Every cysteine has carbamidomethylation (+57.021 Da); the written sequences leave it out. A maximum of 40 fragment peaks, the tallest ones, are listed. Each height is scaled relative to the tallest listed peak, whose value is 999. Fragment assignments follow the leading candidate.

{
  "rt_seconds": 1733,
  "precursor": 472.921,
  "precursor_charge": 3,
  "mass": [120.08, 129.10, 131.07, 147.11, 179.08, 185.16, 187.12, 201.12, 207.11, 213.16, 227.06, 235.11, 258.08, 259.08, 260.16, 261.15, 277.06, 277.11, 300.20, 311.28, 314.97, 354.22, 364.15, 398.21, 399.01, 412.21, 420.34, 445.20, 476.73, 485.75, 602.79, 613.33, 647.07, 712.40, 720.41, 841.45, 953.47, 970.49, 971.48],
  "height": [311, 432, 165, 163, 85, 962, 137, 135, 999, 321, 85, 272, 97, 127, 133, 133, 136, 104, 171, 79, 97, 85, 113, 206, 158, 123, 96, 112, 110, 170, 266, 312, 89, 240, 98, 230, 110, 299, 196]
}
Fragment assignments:
ion	m/z
y1	147.11
y2	261.15
y3	398.21
y5	613.33
y6	712.40
y7	841.45
y8	970.49
y8 2+	485.75
y10 2+	602.79
b2	213.16
y1-H2O	129.10
y7-H2O 2+	412.21
y8-NH3	953.47
y8-H2O 2+	476.73
a2	185.16
internal LS	201.12
internal SF-CO	207.11
internal SF	235.11
internal FE	277.11
internal SFE	364.15
imm(F)	120.08
Candidate: VLSFEEVSKHNK 0.99
Chemical formula: C63H101N17O20
Calculated mass: 1415.7409 Da
Share of listed intensity explained: 74%
From protein: Cytochrome b5 isoform E (CYTB5-E, Q42342)
Observed mass: 1415.741 Da
Order taken from the database: V1-L2, S3-F4, S8-K9

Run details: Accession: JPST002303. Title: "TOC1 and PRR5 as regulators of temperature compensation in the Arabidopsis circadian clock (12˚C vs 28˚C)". Species sampled: Arabidopsis thaliana. Enzyme used for proteolysis: trypsin. Spectra were acquired by HCD fragmentation; the instrument was Orbitrap Exploris 480.